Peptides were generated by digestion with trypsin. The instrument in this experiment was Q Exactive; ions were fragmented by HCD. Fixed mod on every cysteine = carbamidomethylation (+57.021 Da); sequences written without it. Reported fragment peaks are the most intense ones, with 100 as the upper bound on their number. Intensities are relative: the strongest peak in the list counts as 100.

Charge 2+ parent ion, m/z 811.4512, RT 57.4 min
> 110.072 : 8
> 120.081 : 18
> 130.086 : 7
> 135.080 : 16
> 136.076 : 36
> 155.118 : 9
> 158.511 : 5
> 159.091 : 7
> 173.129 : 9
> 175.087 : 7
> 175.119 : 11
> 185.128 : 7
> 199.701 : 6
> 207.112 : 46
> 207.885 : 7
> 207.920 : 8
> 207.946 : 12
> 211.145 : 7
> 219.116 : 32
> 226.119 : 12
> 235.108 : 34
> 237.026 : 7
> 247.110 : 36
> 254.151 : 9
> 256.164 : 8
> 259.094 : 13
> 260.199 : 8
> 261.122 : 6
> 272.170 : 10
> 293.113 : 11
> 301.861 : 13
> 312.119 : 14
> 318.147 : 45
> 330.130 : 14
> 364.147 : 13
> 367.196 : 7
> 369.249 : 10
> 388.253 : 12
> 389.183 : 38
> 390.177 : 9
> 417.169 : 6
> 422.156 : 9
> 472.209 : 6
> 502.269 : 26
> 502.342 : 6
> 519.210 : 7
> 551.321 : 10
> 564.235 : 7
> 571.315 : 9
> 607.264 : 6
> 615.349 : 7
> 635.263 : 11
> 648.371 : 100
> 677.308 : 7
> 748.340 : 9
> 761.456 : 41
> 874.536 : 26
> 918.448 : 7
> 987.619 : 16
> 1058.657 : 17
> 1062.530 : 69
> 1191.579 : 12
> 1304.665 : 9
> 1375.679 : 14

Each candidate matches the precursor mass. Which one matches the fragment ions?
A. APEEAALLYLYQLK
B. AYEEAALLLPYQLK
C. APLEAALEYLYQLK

Option B: AYEEAALLLPYQLK. Matching b and y ions: 3 for A, 13 for B and 3 for C.

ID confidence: 0.90
Fragment assignments: [(130.086, "y1-NH3"), (136.076, "imm Y"), (207.112, "a2"), (235.108, "b2"), (256.164, "internal AAL"), (260.199, "y2"), (312.119, "internal EEA-H2O"), (330.130, "internal EEA"), (364.147, "b3"), (369.249, "internal AALL"), (388.253, "y3"), (389.183, "internal PYQ"), (422.156, "internal YEE"), (551.321, "y4"), (564.235, "b5"), (635.263, "b6"), (648.371, "y5"), (748.340, "b7"), (761.456, "y6"), (874.536, "y7"), (987.619, "y8"), (1058.657, "y9")]